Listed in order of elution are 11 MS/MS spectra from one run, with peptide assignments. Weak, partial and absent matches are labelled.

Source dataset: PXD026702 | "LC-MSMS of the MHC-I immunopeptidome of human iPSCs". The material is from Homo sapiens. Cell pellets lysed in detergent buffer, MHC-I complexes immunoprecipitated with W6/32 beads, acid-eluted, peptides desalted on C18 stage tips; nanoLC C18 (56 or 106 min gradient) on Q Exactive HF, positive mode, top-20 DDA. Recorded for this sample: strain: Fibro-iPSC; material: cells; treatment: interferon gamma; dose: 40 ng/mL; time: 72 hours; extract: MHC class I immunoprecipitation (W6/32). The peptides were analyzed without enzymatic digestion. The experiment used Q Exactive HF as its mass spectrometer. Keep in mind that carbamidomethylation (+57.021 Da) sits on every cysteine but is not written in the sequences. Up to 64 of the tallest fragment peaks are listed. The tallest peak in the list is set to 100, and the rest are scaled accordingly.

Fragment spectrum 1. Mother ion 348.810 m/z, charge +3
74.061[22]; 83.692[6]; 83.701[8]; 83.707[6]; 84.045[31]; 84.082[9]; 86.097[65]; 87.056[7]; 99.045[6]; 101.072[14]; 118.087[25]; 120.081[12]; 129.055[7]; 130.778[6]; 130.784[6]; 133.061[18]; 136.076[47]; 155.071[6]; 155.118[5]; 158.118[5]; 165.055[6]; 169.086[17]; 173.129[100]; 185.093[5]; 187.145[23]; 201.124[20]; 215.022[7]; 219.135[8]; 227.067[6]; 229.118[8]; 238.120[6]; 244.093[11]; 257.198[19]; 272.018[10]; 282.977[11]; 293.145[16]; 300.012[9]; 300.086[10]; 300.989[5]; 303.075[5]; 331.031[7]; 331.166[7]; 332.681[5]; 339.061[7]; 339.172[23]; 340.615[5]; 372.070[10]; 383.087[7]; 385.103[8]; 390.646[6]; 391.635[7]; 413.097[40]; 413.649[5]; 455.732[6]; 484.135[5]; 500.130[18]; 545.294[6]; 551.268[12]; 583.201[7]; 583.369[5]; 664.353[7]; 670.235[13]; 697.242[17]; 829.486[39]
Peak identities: none
Peptide: unidentified

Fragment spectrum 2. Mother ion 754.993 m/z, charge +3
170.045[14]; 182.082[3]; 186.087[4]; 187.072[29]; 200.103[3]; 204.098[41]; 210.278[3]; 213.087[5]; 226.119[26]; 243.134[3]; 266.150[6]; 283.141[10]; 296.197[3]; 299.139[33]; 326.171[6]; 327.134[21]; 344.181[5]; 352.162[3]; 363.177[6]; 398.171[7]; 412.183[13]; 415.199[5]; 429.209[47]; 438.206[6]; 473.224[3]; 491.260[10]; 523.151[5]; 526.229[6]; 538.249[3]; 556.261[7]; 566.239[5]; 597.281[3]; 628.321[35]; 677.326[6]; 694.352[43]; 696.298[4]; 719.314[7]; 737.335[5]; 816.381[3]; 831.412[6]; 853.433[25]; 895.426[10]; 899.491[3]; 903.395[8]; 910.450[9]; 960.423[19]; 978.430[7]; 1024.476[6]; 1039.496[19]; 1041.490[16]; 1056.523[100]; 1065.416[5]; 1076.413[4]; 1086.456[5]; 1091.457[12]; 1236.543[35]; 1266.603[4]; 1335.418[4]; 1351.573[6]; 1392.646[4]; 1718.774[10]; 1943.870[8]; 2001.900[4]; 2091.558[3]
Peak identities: none
Peptide: unassigned

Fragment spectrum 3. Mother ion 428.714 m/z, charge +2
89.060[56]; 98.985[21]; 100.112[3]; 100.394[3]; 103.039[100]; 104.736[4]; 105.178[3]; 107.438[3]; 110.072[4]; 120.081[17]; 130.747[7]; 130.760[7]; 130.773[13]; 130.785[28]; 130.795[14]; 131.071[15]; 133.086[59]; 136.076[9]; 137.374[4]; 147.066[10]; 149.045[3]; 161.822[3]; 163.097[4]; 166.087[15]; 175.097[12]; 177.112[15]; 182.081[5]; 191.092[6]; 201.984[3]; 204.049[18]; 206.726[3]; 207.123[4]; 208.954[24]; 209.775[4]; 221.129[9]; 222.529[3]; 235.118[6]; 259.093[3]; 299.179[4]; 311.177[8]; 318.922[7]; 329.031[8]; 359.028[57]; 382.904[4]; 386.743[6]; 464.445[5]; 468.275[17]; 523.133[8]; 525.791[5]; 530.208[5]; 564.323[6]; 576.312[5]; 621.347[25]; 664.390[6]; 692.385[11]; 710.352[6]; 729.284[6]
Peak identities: none
Peptide: no confident match

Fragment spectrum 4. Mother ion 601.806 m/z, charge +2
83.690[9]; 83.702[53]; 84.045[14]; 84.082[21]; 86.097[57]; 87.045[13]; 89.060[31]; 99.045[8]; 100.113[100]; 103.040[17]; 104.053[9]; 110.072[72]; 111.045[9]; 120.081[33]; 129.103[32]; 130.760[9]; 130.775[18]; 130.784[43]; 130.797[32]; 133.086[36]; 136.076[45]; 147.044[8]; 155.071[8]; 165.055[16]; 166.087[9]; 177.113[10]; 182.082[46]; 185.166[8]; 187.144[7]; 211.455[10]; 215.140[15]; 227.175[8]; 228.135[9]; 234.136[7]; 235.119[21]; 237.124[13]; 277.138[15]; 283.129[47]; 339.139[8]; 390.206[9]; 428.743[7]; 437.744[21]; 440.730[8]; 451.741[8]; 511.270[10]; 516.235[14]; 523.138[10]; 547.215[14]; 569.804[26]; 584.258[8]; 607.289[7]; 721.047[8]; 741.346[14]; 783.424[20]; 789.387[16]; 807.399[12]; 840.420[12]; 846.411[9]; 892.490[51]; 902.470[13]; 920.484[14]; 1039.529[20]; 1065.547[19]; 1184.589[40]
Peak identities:
182.08  y1+
283.13  y2+
1065.55  y9+
235.12  b2+
607.29  b5+
807.40  b7+
920.48  b8+
511.27  b9++
789.39  b7-H2O+
902.47  b8-H2O+
451.74  b8-H2O++
892.49  a8+
84.05  E-H2O immonium
84.08  K-NH3 immonium
86.10  L/I immonium
110.07  H immonium
136.08  Y immonium
Peptide: HPDEKSIITY - good, 95%

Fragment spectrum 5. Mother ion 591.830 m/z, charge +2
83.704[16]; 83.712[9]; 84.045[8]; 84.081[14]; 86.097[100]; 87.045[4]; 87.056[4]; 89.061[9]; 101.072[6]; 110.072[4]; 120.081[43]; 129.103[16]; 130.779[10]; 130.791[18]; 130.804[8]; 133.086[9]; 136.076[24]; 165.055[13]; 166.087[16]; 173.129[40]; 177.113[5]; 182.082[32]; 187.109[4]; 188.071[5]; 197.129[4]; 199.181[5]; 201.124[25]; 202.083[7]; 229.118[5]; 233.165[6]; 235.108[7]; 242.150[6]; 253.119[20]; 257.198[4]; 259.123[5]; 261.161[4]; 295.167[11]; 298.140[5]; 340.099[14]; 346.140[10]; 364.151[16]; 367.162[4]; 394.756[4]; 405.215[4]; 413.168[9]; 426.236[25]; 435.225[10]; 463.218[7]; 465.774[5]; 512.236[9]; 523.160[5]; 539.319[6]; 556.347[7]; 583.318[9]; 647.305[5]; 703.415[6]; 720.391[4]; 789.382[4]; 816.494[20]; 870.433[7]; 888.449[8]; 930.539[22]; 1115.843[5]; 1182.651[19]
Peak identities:
166.09  y1+
253.12  y2+
367.16  y3+
257.20  b2+
556.35  b5+
703.42  b6+
816.49  b7+
930.54  b8+
465.77  b8++
235.11  y2-H2O+
463.22  y4-NH3+
539.32  b5-NH3+
583.32  parent-NH3++
1182.65  parent+
84.08  K-NH3 immonium
86.10  L/I immonium
87.06  N immonium
120.08  F immonium
Peptide: KKIADFLNSF - firm, 99%

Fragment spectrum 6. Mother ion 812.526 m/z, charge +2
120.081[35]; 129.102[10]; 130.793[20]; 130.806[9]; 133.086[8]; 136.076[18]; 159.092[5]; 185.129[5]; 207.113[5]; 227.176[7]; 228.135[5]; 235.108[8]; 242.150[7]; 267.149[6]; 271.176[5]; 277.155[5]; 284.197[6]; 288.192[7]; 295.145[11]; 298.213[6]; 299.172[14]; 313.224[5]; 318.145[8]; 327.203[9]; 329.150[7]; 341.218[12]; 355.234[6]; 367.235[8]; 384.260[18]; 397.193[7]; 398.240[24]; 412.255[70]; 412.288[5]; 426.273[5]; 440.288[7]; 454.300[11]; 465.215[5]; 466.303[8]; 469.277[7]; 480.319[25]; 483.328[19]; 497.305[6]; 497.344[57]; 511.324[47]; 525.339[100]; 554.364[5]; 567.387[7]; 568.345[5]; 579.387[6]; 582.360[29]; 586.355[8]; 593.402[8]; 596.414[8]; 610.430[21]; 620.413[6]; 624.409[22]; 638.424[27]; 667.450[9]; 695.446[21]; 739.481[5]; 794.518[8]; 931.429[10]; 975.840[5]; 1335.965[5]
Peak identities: none
Peptide: unassigned

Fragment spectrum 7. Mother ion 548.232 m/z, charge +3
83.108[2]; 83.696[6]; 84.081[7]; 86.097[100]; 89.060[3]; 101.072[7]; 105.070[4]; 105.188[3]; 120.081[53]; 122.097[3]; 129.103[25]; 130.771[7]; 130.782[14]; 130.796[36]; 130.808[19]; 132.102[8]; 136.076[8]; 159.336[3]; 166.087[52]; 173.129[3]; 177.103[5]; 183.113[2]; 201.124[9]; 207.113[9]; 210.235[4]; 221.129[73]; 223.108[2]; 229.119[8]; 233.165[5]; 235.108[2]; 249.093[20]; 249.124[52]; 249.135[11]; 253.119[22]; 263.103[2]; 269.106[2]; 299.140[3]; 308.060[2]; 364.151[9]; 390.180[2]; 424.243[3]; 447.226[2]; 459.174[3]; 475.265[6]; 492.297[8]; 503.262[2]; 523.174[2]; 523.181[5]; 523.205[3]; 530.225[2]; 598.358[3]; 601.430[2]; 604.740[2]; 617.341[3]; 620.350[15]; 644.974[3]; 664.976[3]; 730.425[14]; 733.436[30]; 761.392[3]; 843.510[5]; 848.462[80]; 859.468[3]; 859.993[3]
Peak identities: none
Peptide: unassigned

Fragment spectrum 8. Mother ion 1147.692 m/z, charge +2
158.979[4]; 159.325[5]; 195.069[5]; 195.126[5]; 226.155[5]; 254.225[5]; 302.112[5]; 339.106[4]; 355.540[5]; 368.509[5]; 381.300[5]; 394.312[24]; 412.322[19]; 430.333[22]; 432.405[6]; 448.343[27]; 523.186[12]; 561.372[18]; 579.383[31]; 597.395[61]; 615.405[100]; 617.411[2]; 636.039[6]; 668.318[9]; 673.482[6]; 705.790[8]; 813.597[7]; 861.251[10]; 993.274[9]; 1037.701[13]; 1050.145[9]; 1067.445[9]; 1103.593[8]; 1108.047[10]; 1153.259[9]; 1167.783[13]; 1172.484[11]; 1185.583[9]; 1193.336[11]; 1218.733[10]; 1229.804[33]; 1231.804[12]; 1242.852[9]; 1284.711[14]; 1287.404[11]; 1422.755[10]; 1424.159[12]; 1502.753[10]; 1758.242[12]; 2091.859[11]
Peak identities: none
Peptide: unidentified

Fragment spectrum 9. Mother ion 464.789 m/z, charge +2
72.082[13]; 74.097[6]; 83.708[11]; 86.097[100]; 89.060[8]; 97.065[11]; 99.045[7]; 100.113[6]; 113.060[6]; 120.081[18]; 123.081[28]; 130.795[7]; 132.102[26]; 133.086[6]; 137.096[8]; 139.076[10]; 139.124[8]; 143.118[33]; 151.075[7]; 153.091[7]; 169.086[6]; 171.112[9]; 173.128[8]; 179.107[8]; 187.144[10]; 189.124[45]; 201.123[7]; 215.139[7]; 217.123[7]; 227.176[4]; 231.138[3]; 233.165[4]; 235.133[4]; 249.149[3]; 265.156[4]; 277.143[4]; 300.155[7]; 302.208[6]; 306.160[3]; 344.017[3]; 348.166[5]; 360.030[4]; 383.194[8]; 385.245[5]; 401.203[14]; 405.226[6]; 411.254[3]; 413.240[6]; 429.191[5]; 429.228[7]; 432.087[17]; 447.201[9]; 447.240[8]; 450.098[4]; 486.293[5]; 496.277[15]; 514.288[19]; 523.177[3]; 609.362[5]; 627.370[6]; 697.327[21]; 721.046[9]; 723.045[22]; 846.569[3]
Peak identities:
132.10  y1+
189.12  y2+
302.21  y3+
215.14  b2+
401.20  b4+
514.29  b5+
627.37  b6+
171.11  y2-H2O+
383.19  b4-H2O+
496.28  b5-H2O+
609.36  b6-H2O+
187.14  a2+
486.29  a5+
300.16  int. LAD
413.24  int. LADI
86.10  L/I immonium
Peptide: TLADIIIGI - good, 95%

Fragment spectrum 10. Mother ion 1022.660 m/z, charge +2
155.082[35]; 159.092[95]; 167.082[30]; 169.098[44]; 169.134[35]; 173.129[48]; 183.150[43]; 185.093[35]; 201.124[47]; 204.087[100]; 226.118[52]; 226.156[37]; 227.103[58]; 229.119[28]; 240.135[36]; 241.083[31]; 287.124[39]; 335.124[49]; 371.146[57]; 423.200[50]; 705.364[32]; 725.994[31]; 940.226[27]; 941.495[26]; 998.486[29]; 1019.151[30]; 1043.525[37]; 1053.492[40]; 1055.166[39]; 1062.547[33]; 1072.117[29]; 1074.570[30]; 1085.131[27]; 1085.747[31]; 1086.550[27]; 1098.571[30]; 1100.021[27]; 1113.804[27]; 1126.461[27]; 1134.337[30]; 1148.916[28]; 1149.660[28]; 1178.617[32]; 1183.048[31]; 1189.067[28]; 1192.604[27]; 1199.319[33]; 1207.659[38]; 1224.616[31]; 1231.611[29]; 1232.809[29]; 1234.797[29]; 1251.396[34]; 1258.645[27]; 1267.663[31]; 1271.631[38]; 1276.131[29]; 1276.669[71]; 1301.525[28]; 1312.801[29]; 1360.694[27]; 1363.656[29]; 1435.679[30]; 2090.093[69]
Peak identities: none
Peptide: no reliable match

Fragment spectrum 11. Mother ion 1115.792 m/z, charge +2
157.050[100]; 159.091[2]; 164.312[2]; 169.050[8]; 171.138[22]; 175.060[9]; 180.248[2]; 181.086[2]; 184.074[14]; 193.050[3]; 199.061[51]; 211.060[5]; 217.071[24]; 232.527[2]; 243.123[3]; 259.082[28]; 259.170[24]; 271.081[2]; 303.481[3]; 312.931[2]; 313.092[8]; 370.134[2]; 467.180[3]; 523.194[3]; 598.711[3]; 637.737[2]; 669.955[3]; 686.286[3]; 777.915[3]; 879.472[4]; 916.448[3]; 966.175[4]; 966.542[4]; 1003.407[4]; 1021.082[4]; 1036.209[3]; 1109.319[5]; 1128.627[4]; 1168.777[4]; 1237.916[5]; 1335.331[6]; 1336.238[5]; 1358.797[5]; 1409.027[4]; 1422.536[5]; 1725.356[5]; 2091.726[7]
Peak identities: none
Peptide: no reliable match